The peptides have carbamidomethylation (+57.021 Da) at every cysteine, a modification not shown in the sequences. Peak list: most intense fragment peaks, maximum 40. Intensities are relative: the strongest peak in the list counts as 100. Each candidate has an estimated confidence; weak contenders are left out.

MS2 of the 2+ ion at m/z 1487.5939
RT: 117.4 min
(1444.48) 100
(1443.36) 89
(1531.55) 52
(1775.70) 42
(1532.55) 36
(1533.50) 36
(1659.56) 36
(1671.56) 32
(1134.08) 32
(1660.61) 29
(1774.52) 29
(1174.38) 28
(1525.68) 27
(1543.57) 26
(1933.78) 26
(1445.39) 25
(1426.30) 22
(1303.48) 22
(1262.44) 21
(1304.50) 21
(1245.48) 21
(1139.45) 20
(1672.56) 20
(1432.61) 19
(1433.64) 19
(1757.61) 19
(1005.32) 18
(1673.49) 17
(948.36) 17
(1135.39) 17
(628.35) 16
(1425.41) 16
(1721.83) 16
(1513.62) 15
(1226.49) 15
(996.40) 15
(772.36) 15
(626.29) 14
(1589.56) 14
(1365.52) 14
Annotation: 626.29 y5+, 1443.36 y14+, 1671.56 y16+, 1365.52 y25++, 1174.38 b10+, 1303.48 b11+, 1432.61 b12+, 1531.55 b13+, 1659.56 b15+, 1774.52 b16+, 1425.41 y14-H2O+, 1513.62 b13-H2O+, 1757.61 b16-NH3+, 1304.50 b11+ isotope, 1433.64 b12+ isotope, 1444.48 y14+ isotope, 1532.55 b13+ isotope, 1660.61 b15+ isotope, 1672.56 y16+ isotope
Plausible peptides:
1. EDMAALEK[+8.0142]DYEEVGADSADGEDEGEEY: probable, 90%
Elemental formula: C115[13C]6H176N26[15N]2O57S; Error: +4.6 ppm; Explained intensity: 57%; Neutral mass: 2973.173 Da; Order taken from the database: E1-D2, M3-Y10, G14-A15, S17-D22, E23-Y27

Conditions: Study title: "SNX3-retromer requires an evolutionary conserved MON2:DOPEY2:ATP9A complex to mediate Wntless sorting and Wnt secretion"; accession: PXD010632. The biological material was derived from Homo sapiens. Protein cleavage by trypsin. How were the spectra acquired? On LTQ Orbitrap Velos, using CID. Expect fragment mass errors of up to 0.5 m/z.